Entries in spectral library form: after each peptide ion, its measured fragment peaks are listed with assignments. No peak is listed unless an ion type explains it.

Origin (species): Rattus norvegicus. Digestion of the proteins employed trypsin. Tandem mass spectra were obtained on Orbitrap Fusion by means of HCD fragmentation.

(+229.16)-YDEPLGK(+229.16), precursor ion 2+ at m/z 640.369
(136.076, 6%) (immonium Y)
(230.170, 100%) (whole tag)
(365.239, 8%) (a1)
(376.277, 27%) (y1)
(393.234, 6%) (b1)
(433.298, 15%) (y2)
(508.261, 42%) (b2)
(546.383, 3%) (y3)
(609.310, 13%) (a3)
(637.304, 19%) (b3)
(643.435, 31%) (y4)
(734.358, 5%) (b4)
(754.468, 4%) (y5-18)
(772.478, 8%) (y5)
(819.447, 4%) (a5)
(847.441, 3%) (b5)
(887.506, 5%) (y6)
(904.467, 4%) (b6)
Match probability: 99%

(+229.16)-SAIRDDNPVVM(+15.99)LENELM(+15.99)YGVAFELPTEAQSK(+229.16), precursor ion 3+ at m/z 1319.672
(120.081, 20%) (immonium F)
(191.118, 18%) (int. AF-28)
(197.127, 10%) (int. PV)
(219.113, 13%) (int. AF)
(230.170, 73%) (whole tag)
(261.127, 11%) (int. M(+15.99)L)
(376.277, 56%) (y1)
(388.240, 11%) (b2)
(444.244, 32%) (b6(2+))
(463.308, 55%) (y2)
(501.265, 26%) (b7(2+))
(541.276, 13%) (b8-17(2+))
(549.791, 46%) (b8(2+))
(574.343, 18%) (y3-17)
(591.368, 29%) (y3)
(599.326, 69%) (b9(2+))
(648.860, 74%) (b10(2+))
(662.404, 32%) (y4)
(722.377, 12%) (b11(2+))
(722.877, 21%) (b11(2+) 13C)
(778.921, 12%) (b12(2+))
(791.449, 15%) (y5)
(870.452, 24%) (b6-17)
(887.479, 75%) (b6)
(964.984, 22%) (b15(2+))
(984.498, 19%) (b7-17)
(989.546, 100%) (y7)
(1001.520, 14%) (b7)
(1169.651, 39%) (a9)
(1180.618, 14%) (b9-17)
(1197.643, 23%) (b9)
(1268.719, 28%) (a10)
(1296.712, 28%) (b10)
Match probability: 99%

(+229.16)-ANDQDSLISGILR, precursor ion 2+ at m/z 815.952
(158.092, 14%) (y1-17)
(175.119, 61%) (y1)
(230.170, 100%) (whole tag)
(240.134, 6%) (int. ISG-18)
(258.145, 8%) (int. ISG)
(271.176, 24%) (y2-17)
(273.212, 22%) (a1)
(288.203, 11%) (y2)
(301.207, 22%) (b1)
(371.229, 6%) (int. LISG)
(415.251, 16%) (b2)
(458.309, 8%) (y4)
(530.278, 60%) (b3)
(545.341, 14%) (y5)
(658.336, 9%) (b4)
(658.425, 7%) (y6)
(771.509, 8%) (y7)
(773.363, 43%) (b5)
(806.947, 7%) (precursor-18(2+))
(807.438, 6%) (precursor-17(2+))
(832.400, 6%) (a6)
(842.385, 19%) (b6-18)
(858.541, 77%) (y8)
(860.395, 46%) (b6)
(945.484, 15%) (a7)
(955.468, 11%) (b7-18)
(973.479, 41%) (b7)
(973.565, 9%) (y9)
(1083.615, 8%) (y10-18)
(1084.598, 8%) (y10-17)
(1086.563, 12%) (b8)
(1101.625, 40%) (y10)
(1212.607, 7%) (b10-18)
(1216.653, 8%) (y11)
(1230.617, 15%) (b10)
(1330.697, 11%) (y12)
Match probability: 99%

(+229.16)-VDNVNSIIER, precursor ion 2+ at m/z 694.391
(158.092, 12%) (y1-17)
(175.119, 88%) (y1)
(184.072, 5%) (int. NS-18)
(186.124, 6%) (int. NV-28)
(202.082, 9%) (int. NS)
(214.119, 7%) (int. NV)
(215.139, 6%) (int. IE-28)
(230.077, 11%) (int. DN)
(230.170, 100%) (whole tag)
(243.134, 8%) (int. IE)
(287.135, 16%) (y2-17)
(297.156, 5%) (int. NSI-18)
(301.244, 26%) (a1)
(304.162, 12%) (y2)
(315.166, 8%) (int. NSI)
(329.146, 9%) (int. DNV)
(329.239, 20%) (b1)
(400.219, 14%) (y3-17)
(415.194, 5%) (int. NVNS)
(417.246, 11%) (y3)
(444.266, 57%) (b2)
(530.331, 6%) (y4)
(558.309, 67%) (b3)
(617.362, 12%) (y5)
(629.383, 24%) (a4)
(657.378, 49%) (b4)
(685.387, 8%) (precursor-18(2+))
(685.878, 10%) (precursor-17(2+))
(714.379, 9%) (y6-17)
(731.405, 12%) (y6)
(743.426, 5%) (a5)
(771.421, 43%) (b5)
(830.462, 25%) (a6)
(840.443, 35%) (b6-18)
(858.452, 73%) (b6)
(926.511, 10%) (y8-18)
(927.489, 14%) (y8-17)
(943.542, 12%) (a7)
(944.516, 78%) (y8)
(953.526, 11%) (b7-18)
(954.508, 5%) (b7-17)
(971.537, 21%) (b7)
(1042.517, 7%) (y9-17)
(1059.543, 36%) (y9)
(1084.619, 6%) (b8)
Match probability: 99%